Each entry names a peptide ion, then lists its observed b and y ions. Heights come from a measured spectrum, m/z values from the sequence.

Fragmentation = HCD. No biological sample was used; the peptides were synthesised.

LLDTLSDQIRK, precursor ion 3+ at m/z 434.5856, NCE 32
147.113 <30> y1
227.175 <80> b2
272.682 <20> y4^2
303.214 <80> y2
342.202 <10> b3
373.711 <110> y6^2
416.298 <50> y3
430.253 <170> y7^2
443.250 <20> b4
480.777 <140> y8^2
538.291 <180> y9^2
544.357 <250> y4
594.833 <70> y10^2
659.383 <260> y5
746.416 <999> y6
859.500 <280> y7
960.547 <80> y8
1075.574 <50> y9

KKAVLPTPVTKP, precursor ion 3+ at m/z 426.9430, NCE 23
116.071 <230> y1
129.102 <220> b2^2
244.166 <30> y2
257.197 <80> b2
270.697 <120> b5^2
271.171 <849> y5^2
319.223 <260> b6^2
345.213 <60> y3
369.747 <869> b7^2
370.221 <180> y7^2
418.274 <10> b8^2
444.282 <80> y4
518.332 <20> b10^2
540.387 <430> b5
541.334 <999> y5
582.379 <80> b11^2
642.382 <70> y6
738.487 <250> b7
739.435 <130> y7

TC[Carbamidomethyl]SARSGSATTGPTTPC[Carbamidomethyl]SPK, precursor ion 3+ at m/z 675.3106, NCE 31
147.113 <40> y1
244.166 <230> y2
262.086 <280> b2
294.644 <70> y5^2
331.198 <140> y3
345.168 <30> y6^2
349.118 <10> b3
404.174 <60> b8^2
439.693 <130> b9^2
444.218 <699> y8^2
472.729 <150> y9^2
490.217 <100> b10^2
491.228 <80> y4
569.251 <30> b12^2
573.777 <10> y11^2
576.256 <60> b5
588.281 <989> y5
689.329 <390> y6
720.309 <40> b7
790.376 <340> y7
807.341 <100> b8
838.407 <30> y17^2
878.378 <390> b9
881.923 <280> y18^2
887.429 <999> y8
944.451 <669> y9
961.938 <30> y19^2
979.426 <320> b10
1045.498 <260> y10
1080.474 <240> b11
1137.495 <370> b12
1146.546 <50> y11